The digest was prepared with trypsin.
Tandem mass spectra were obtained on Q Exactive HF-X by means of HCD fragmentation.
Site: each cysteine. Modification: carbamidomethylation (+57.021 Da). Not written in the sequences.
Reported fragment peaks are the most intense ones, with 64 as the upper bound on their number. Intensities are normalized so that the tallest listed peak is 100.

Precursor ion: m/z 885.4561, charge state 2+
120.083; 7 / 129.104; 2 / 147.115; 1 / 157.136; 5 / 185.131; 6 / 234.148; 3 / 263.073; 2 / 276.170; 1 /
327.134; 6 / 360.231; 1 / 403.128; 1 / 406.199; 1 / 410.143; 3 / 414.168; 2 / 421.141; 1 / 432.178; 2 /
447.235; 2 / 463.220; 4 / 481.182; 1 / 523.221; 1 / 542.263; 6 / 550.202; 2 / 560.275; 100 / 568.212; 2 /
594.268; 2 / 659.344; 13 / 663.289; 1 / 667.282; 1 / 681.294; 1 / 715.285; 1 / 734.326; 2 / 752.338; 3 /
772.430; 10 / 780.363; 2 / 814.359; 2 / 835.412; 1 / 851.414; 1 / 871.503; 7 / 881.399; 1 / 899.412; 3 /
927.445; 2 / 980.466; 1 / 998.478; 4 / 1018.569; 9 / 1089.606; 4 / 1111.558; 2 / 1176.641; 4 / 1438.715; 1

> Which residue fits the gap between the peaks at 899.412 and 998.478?
Gap 99.066: valine (V), residue mass 99.068.

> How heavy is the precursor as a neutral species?
1768.898 Da. Working: subtract the proton mass 1.00728 from the m/z, then multiply by 2.

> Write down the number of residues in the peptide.
The peptide is 17 residues long.

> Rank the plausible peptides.
ALFDM[Oxidation]SAFVLVPGGDSK (confident, 99%)

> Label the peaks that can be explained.
* 120.08 = immonium F
* 129.10 = y1-H2O
* 147.12 = y1
* 157.14 = a2
* 185.13 = b2
* 234.15 = y2
* 263.07 = internal DM[Oxidation]
* 327.13 = internal PGGD
* 360.23 = internal FVL
* 406.20 = y4
* 410.14 = internal FDM[Oxidation]
* 414.17 = internal PGGDS
* 463.22 = y5
* 542.26 = y6-H2O
* 560.28 = y6
* 594.27 = b5
* 659.34 = y7
* 663.29 = b6-H2O
* 681.29 = b6
* 734.33 = b7-H2O
* 752.34 = b7
* 772.43 = y8
* 835.41 = b8-CH4SO
* 871.50 = y9
* 881.40 = b8-H2O
* 899.41 = b8
* 980.47 = b9-H2O
* 998.48 = b9
* 1018.57 = y10
* 1089.61 = y11
* 1111.56 = b10
* 1176.64 = y12
* 1438.72 = y14

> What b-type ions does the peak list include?
b2, b5, b6, b7, b8, b9 and b10.

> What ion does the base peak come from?
Ion: y6. m/z: 560.275. Corresponds to the last 6 residues (PGGDSK), charge 1+.

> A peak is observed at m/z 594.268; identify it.
m/z 594.268 is identified as b5, representing the first 5 residues (ALFDM), charge 1+.